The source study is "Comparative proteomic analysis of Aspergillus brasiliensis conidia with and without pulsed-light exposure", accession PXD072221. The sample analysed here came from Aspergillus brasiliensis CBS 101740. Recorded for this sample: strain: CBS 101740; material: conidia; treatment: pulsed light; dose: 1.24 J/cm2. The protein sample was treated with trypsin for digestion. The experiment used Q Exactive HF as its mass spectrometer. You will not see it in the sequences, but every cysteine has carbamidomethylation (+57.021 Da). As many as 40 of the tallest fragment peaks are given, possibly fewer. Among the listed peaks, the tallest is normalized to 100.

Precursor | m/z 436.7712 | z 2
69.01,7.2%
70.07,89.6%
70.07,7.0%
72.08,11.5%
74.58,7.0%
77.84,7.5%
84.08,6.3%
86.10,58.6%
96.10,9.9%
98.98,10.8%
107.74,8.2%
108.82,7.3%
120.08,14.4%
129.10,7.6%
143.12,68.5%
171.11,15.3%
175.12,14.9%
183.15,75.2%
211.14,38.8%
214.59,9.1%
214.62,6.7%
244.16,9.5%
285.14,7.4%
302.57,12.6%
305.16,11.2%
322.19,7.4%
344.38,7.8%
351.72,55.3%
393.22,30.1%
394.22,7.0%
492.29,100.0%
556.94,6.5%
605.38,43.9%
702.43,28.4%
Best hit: GLPLVAFR (0.99)
Mods: none
Elemental formula: C42H69N11O9
Theoretical neutral mass: 871.5280 Da
Precursor error: -0.1 ppm
Intensity explained: 82%
Bond coverage: 6 of 7
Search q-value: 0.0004
Measured neutral mass: 871.528 Da
Residues the ladder does not order: G1-L2
Annotation:
- 175.12: y(1)
- 322.19: y(2)
- 393.22: y(3)
- 492.29: y(4)
- 605.38: y(5)
- 702.43: y(6)
- 351.72: y(6)++
- 171.11: b(2)
- 305.16: y(2)-NH3
- 143.12: a(2)
- 183.15: int. LP-CO
- 211.14: int. LP
- 70.07: P immonium
- 72.08: V immonium
- 86.10: L/I immonium
- 120.08: F immonium